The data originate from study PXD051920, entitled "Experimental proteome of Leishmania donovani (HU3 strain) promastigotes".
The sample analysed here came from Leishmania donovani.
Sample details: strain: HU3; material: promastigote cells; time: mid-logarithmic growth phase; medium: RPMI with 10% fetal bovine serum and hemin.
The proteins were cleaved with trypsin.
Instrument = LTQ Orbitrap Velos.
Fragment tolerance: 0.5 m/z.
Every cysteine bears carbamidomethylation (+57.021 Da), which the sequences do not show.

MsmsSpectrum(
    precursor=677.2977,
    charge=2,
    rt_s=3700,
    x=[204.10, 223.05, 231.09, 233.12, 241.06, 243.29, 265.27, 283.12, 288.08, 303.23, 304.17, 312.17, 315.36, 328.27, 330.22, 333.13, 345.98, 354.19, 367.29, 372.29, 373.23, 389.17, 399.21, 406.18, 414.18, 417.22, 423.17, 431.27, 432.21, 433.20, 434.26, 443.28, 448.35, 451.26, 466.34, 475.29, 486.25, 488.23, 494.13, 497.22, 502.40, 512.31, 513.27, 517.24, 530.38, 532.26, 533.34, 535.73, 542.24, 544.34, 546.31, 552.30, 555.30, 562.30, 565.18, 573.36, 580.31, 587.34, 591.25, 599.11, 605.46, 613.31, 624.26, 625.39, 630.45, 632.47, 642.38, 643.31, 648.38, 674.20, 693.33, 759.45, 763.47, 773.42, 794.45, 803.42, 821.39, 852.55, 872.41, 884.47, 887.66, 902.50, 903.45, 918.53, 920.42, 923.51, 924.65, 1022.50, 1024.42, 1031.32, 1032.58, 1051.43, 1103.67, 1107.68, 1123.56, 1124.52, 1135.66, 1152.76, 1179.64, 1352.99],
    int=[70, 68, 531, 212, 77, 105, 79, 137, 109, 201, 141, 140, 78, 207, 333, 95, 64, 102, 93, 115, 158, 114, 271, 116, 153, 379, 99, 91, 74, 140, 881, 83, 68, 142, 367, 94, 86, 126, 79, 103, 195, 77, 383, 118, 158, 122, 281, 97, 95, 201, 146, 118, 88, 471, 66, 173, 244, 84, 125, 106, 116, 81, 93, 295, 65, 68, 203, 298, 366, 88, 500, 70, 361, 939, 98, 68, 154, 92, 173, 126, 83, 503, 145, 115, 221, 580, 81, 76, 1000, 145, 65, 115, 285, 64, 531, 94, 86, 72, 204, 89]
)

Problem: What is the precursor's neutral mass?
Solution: 1352.581 Da, where the mass equals 2 times (m/z − 1.00728).

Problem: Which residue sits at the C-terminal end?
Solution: R, arginine.

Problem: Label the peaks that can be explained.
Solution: {"231.09": "b2", "303.23": "y2", "312.17": "b3-H2O", "330.22": "b3", "417.22": "y3-NH3", "431.27": "b4", "434.26": "y3", "533.34": "y4", "562.30": "y9²⁺", "573.36": "b5-H2O", "591.25": "b5", "630.45": "y5-H2O", "648.38": "y5", "763.47": "y6", "803.42": "b7-H2O", "821.39": "b7", "902.50": "b8-H2O", "903.45": "b8-H2O 13C", "920.42": "b8", "923.51": "y7", "924.65": "y7 13C", "1024.42": "y8", "1051.43": "b9", "1123.56": "y9", "1124.52": "y9 13C", "1179.64": "b10"}

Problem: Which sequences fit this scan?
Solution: {"TEVTCDDVMQR": "99%"}

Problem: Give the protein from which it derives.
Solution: 3-ketoacyl-CoA_thiolase-like_protein_putative/Gen eDB:LmjF.31.1630 (CGC20_3305, A0A504XCM6), residues 233 to 243 (not unique: other genes encoding it, 5).

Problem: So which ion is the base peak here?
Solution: The signal at m/z 1024.42 corresponds to y8, namely the last 8 residues (TCDDVMQR), charge 1+.

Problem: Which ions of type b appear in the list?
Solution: b2, b3, b4, b5, b7, b8, b9 and b10.